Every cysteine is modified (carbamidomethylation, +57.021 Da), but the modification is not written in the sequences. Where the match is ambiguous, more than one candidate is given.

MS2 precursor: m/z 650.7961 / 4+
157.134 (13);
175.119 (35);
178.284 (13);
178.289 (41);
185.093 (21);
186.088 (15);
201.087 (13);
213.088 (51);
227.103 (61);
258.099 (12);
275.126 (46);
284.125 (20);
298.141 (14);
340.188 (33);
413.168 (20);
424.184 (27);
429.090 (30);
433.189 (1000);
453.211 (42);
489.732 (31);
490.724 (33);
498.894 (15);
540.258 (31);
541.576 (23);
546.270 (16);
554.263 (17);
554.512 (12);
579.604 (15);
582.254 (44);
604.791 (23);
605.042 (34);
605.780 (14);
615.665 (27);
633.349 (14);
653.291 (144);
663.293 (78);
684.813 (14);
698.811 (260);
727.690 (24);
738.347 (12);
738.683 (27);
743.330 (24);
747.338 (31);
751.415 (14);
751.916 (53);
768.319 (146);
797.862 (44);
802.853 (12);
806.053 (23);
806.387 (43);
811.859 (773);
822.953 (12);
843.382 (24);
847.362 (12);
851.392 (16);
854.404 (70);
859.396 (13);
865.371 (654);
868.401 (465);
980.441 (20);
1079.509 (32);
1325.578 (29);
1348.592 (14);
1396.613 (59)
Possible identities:
* HHEYLYHVMDAPEIPDAEYDR: 99%
Elemental formula: C116H162N30O37S | Precursor mass error: +4.4 ppm | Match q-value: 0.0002 | Protein match: DNA ligase (ligA, Q8XBL5) | Position in protein: 17-37 | Protein's organism: Escherichia coli | Measured neutral mass: 2599.155 Da | Residues whose order the peaks leave open: E3-Y6, Y19-D20
Identified fragments:
175.119,y1+
185.093,int(PD-CO)
201.087,int(AE)
213.088,int(PD)
227.103,int(PE)
275.126,b2+
284.125,int(DAP)
298.141,int(APE)
340.188,int(PEI)
413.168,int(DAPE)
424.184,y7-H2O++
433.189,y7++
453.211,y3+
489.732,y8++
490.724,b7++
540.258,b8++
541.576,b13+++
582.254,y4+
605.780,b9++
653.291,y5+
663.293,b10++
698.811,b11++
747.338,b12++
768.319,y6+
802.853,b13-H2O++
811.859,b13++
843.382,b6+
847.362,y7-H2O+
859.396,b14-H2O++
865.371,y7+
868.401,b14++
980.441,b7+
1079.509,b8+
1325.578,b10+
1396.613,b11+

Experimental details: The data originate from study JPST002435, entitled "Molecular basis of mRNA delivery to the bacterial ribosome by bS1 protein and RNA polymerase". The analysed material came from Escherichia coli. Experimental condition: fraction: peptide SEC fraction 9. Enzyme used for proteolysis: trypsin. MS2 spectra: HCD, acquired on Orbitrap Fusion Lumos.